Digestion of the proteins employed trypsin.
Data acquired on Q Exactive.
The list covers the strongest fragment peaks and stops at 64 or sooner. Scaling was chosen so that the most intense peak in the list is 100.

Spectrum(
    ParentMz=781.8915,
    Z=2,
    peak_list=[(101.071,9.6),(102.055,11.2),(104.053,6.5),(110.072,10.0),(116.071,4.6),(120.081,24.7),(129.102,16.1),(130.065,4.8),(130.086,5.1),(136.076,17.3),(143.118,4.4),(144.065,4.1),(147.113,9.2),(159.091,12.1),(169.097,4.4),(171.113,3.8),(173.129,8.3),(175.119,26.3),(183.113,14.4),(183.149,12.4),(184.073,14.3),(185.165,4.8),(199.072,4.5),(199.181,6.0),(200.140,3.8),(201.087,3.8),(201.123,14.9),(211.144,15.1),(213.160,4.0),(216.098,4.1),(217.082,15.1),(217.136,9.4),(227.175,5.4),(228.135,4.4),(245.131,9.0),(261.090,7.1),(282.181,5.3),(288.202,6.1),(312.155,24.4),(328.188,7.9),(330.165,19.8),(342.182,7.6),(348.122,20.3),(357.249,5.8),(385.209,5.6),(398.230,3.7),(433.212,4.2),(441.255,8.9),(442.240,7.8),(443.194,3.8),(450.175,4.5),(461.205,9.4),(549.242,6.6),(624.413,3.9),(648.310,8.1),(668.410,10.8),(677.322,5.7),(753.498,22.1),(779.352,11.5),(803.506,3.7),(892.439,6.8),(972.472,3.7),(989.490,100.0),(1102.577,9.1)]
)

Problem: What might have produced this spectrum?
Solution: LSEMLPLMVVC[+57.0215]DR
Probability correct: 99%

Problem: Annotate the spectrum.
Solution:
| m/z | ion |
|---|---|
| 102.055 | imm. E |
| 104.053 | imm. M |
| 173.129 | a2 |
| 175.119 | y1 |
| 183.113 | b2-18 |
| 183.149 | LP-28 internal |
| 199.072 | SE-18 internal |
| 201.123 | b2 |
| 211.144 | LP internal |
| 217.082 | SE internal |
| 217.136 | ML-28 internal |
| 245.131 | ML internal |
| 261.090 | EM internal |
| 312.155 | b3-18 |
| 330.165 | b3 |
| 342.182 | MLP internal |
| 348.122 | SEM internal |
| 433.212 | a4 |
| 441.255 | PLMV internal |
| 443.194 | b4-18 |
| 450.175 | y3 |
| 461.205 | b4 |
| 549.242 | y4 |
| 648.310 | y5 |
| 779.352 | y6 |
| 892.439 | y7 |
| 972.472 | y8-17 |
| 989.490 | y8 |
| 1102.577 | y9 |

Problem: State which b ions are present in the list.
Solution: b2, b3 and b4.

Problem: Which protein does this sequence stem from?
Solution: Clathrin heavy chain (NCU02510, Q7SHV2), residues 775 to 787.